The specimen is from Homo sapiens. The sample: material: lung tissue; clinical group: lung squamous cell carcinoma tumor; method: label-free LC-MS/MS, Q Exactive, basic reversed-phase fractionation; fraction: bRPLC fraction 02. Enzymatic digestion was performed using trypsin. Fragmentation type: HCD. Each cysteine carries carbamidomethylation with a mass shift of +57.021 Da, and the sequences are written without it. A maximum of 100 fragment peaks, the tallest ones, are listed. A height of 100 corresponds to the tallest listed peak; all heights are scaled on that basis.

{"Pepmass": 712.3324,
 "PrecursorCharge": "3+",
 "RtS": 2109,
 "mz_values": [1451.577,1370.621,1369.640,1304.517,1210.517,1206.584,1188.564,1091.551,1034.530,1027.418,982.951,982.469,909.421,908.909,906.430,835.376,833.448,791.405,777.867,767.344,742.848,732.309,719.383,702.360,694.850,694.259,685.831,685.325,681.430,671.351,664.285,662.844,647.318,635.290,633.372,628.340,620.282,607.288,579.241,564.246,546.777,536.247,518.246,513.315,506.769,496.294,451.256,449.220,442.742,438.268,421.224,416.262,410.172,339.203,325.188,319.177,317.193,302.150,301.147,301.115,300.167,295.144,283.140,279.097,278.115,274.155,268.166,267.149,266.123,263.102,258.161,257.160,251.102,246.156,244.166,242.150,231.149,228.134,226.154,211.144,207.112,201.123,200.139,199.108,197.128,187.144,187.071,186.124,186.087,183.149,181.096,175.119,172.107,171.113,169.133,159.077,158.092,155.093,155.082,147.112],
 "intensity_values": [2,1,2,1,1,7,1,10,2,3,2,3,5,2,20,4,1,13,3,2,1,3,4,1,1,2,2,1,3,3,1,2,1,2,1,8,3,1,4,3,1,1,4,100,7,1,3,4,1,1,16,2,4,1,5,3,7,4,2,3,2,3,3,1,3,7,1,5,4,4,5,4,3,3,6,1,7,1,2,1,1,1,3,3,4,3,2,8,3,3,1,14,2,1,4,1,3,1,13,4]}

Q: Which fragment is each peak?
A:
- 158.092: y1-NH3
- 159.077: int(DA-CO)
- 169.133: int(PV-CO)
- 171.113: int(VA)
- 172.107: b1
- 175.119: y1
- 186.087: int(AN)
- 186.124: int(GK)
- 187.071: int(DA)
- 197.128: int(PV)
- 242.150: int(VAA)
- 246.156: y2
- 251.102: int(YD-CO)
- 257.160: y5^2
- 263.102: int(FD)
- 267.149: int(FF-CO)
- 268.166: int(PVA)
- 278.115: int(NY)
- 279.097: int(YD)
- 295.144: int(FF)
- 300.167: y3-NH3
- 301.115: int(DAN)
- 302.150: b2-NH3
- 317.193: y3
- 319.177: b2
- 339.203: int(PVAA)
- 410.172: int(FFD)
- 416.262: y4
- 449.220: b3-NH3
- 496.294: y5-NH3
- 513.315: y5
- 564.246: b4-NH3
- 628.340: y6
- 635.290: b5-NH3
- 664.285: b11-NH3^2
- 685.325: y12^2
- 685.831: y12^2+i
- 777.867: y14^2
- 791.405: y7
- 835.376: y15^2
- 906.430: y8
- 908.909: y16^2
- 1027.418: b8-NH3
- 1034.530: y9
- 1091.551: y10
- 1188.564: y11-H2O
- 1206.584: y11
- 1369.640: y12

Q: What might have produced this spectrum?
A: [+43.0058]-KFFDANYDGKDYDPVAAR
P(correct): 99%

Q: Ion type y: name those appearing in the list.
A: y1, y2, y3, y4, y5, y6, y7, y8, y9, y10, y11, y12, y14, y15 and y16.

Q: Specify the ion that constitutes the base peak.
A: The peak at m/z 513.315 is y5: the last 5 residues (PVAAR), charge 1+.

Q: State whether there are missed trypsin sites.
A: Count: 2. Location: after K1 and K10.

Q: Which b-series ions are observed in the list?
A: b1 and b2.